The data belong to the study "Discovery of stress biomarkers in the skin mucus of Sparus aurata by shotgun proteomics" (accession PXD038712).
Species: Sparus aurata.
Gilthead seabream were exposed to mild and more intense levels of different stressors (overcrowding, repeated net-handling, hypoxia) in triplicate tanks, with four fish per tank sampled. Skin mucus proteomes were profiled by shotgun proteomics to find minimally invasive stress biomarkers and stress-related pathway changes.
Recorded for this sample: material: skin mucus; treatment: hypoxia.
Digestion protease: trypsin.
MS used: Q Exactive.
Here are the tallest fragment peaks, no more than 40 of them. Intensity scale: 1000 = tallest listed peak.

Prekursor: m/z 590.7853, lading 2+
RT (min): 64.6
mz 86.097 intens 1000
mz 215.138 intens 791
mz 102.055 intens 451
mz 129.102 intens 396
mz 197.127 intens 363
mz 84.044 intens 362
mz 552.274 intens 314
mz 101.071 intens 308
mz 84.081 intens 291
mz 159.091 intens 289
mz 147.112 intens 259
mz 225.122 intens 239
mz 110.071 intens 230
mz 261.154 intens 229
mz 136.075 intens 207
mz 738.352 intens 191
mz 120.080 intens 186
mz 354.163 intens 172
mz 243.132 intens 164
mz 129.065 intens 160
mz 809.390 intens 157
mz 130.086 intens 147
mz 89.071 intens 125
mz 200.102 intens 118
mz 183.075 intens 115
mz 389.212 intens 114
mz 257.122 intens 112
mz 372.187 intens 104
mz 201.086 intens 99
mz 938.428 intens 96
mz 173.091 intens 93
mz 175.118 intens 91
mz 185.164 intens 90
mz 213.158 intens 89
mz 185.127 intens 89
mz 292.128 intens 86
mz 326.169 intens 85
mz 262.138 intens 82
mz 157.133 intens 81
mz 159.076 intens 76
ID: ELEAWYQNK
Probability correct: 99%
Elemental formula: C54H77N13O17
Precursor mass error: +0.0 ppm
Backbone bonds with an ion: 7 of 8
Order not shown by the fragments: E1-L2
Interpreted peaks: 147.112 is y1+ | 261.154 is y2+ | 389.212 is y3+ | 552.274 is y4+ | 738.352 is y5+ | 809.390 is y6+ | 938.428 is y7+ | 243.132 is b2+ | 129.102 is y1-H2O+ | 130.086 is y1-NH3+ | 372.187 is y3-NH3+ | 225.122 is b2-H2O+ | 354.163 is b3-H2O+ | 102.055 is a1+ | 215.138 is a2+ | 173.091 is int. EA-CO | 183.075 is int. EA-H2O | 201.086 is int. EA | 292.128 is int. YQ | 84.044 is E-H2O immonium | 84.081 is K-NH3 immonium | 86.097 is L/I immonium | 101.071 is Q immonium | 136.075 is Y immonium | 159.091 is W immonium